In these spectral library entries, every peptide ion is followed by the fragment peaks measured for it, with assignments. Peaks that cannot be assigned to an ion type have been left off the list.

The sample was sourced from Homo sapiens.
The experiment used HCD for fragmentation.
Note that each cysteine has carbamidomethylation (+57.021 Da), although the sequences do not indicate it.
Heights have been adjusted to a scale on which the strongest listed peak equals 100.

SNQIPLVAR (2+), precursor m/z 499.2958
143.119 1 internal VA-28
171.113 1 internal VA
174.088 1 a2
175.120 5 y1
183.149 3 internal IP-28
184.072 1 b2-18
185.056 3 b2-17
202.083 9 b2
211.145 4 internal IP
214.156 3 internal QI-28
242.150 1 internal QI
243.109 2 internal NQ
246.157 2 y2
278.185 4 y5^2
302.146 1 a3
310.213 3 internal PLV
312.131 2 b3-18
313.115 8 b3-17
328.200 1 y3-17
330.142 22 b3
345.225 2 y3
381.251 1 internal PLVA
415.232 1 a4
443.227 3 b4
458.311 2 y4
538.337 4 y5-17
555.363 100 y5
668.448 17 y6
779.482 2 y7-17
796.506 10 y7
Match confidence: confident, 99%

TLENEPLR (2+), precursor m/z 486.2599
175.119 9 y1
187.144 100 a2
197.128 1 b2-18
215.139 23 b2
226.082 2 internal EN-18
243.133 3 internal LE
244.093 2 internal EN
288.203 2 y2
326.171 1 b3-18
344.179 1 b3
368.227 6 y3-17
385.255 25 y3
496.286 2 y4-18
514.297 8 y4
611.312 2 y5-17
628.340 37 y5
739.372 12 y6-18
757.382 92 y6
870.466 5 y7
Match confidence: confident, 99%

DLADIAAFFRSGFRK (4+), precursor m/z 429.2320
115.087 5 internal AA-28
120.081 16 imm. F
129.102 1 y1-18
143.081 2 internal AA
157.133 4 internal LA-28
159.076 6 internal AD-28
185.128 3 internal LA
187.071 8 internal AD
191.118 4 internal AF-28
201.123 100 a2
211.108 1 b2-18
219.112 1 internal AF
229.118 24 b2
272.160 2 a3
282.144 2 b3-18
300.155 11 b3
371.192 2 internal ADIA
397.171 1 b4-18
415.182 12 b4
449.256 7 y7^2
500.271 2 a5
514.278 2 y8-17^2
522.790 15 y8^2
528.266 3 b5
549.796 3 y9-17^2
558.309 26 y9^2
585.315 2 y10-17^2
593.827 29 y10^2
599.302 1 b6
650.369 9 y11^2
707.883 5 y12^2
880.478 2 y7-17
Match confidence: confident, 99%